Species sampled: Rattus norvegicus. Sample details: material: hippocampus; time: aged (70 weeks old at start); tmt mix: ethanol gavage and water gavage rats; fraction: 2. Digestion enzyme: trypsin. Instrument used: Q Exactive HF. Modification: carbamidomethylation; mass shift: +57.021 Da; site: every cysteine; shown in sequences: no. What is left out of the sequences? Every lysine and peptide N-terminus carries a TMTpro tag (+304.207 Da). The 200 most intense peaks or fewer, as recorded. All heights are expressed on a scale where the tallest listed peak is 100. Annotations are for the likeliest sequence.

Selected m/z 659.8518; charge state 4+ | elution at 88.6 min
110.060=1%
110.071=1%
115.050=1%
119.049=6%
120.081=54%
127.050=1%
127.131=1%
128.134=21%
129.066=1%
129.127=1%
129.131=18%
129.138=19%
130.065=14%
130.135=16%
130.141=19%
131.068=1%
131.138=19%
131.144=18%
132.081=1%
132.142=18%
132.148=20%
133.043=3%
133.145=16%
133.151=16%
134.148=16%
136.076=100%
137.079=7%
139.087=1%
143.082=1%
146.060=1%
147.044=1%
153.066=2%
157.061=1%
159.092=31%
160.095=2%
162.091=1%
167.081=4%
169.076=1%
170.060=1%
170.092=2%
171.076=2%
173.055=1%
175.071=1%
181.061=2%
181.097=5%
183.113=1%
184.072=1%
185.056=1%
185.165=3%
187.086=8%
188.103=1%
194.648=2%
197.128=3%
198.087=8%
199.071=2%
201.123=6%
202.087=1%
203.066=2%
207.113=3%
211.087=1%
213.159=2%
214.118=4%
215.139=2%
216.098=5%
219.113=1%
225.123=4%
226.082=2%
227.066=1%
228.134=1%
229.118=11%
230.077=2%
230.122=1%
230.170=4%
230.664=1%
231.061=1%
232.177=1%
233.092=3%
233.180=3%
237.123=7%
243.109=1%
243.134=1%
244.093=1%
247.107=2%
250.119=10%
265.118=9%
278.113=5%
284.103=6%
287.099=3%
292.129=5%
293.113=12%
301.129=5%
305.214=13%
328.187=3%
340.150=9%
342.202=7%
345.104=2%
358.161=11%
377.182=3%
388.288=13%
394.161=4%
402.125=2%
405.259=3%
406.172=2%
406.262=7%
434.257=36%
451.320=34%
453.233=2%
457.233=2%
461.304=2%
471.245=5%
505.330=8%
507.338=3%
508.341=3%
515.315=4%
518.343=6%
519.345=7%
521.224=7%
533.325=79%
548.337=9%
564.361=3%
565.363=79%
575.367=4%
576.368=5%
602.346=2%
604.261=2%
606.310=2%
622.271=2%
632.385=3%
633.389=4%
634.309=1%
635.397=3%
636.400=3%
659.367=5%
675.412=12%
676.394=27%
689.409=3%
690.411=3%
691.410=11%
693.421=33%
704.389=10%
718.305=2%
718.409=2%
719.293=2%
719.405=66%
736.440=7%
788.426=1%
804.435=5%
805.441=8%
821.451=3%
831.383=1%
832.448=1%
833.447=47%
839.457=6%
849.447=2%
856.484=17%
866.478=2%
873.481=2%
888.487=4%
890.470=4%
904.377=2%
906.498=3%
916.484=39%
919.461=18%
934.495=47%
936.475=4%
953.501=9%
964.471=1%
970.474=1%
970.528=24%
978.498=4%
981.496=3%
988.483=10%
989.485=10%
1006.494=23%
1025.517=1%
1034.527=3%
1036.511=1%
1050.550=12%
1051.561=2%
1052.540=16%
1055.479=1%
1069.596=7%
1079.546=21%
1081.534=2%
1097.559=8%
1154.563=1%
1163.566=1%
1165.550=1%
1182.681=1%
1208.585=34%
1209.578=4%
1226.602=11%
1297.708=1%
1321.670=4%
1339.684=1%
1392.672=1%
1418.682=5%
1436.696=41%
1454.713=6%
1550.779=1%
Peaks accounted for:
imm(Y): 136.076
y2: 565.363
b2: 533.325
b3: 719.405
b4: 833.447
b5: 934.495
b9-H2O: 1436.696
b5-H2O: 916.484
b1: 434.257
y1: 451.320
b7-H2O: 1208.585
y3: 693.421
imm(W): 159.092
y3-NH3: 676.394
y5: 970.528
b6-H2O: 1079.546
tag reporter: 128.134
tag reporter: 132.148
tag reporter: 131.138
tag reporter: 129.138
tag reporter: 130.141
tag reporter: 132.142
tag reporter: 131.144
tag reporter: 129.131
y4: 856.484
tag reporter: 133.145
tag reporter: 134.148
y14²⁺: 1052.540
tag reporter: 133.151
tag reporter: 130.135
intact tag: 305.214
y3-H2O: 675.412
YE internal: 293.113
b7: 1226.602
a3: 691.410
ELD internal: 358.161
LD internal: 229.118
NY-CO internal: 250.119
y5-NH3: 953.501
TY internal: 265.118
ELD-H2O internal: 340.150
y2-NH3: 548.337
a2: 505.330
b6: 1097.559
NT-H2O internal: 198.087
YELD internal: 521.224
TY-CO internal: 237.123
LDL internal: 342.202
a1: 406.262
imm(Y) M+1: 137.079
y6: 1069.596
y4-NH3: 839.457
LD-CO internal: 201.123
b9: 1454.713
NY internal: 278.113
WN internal: 301.129
NT internal: 216.098
YQ internal: 292.129
ELDL internal: 471.245
VN internal: 214.118
b8-H2O: 1321.670
TYE internal: 394.161
b7-H2O M+1: 1209.578
b2-H2O: 515.315
EL-H2O internal: 225.123
DLV internal: 328.187
LV-CO internal: 185.165
a5: 906.498
VNY internal: 377.182
NYQ internal: 406.172
imm(W) M+1: 160.095
EL-CO internal: 215.139
LV internal: 213.159
TY-H2O internal: 247.107
NT-CO internal: 188.103
y8: 1297.708
QN internal: 243.109
EL internal: 243.134
LD internal M+1: 230.122
b8: 1339.684
tag reporter: 127.131
b10-NH3: 1550.779
y7: 1182.681
tag reporter: 129.127
First choice: EVWNTYELDLVNYQNK
Conf.: confident
Alternative assignments: -
Elemental formula: C108[13C]14H184N24[15N]4O36
Precursor error: +0.1 ppm
Share of listed intensity explained: 76%
Backbone bonds with an ion: 15 of 15
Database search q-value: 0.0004
Stretches of unproven order: none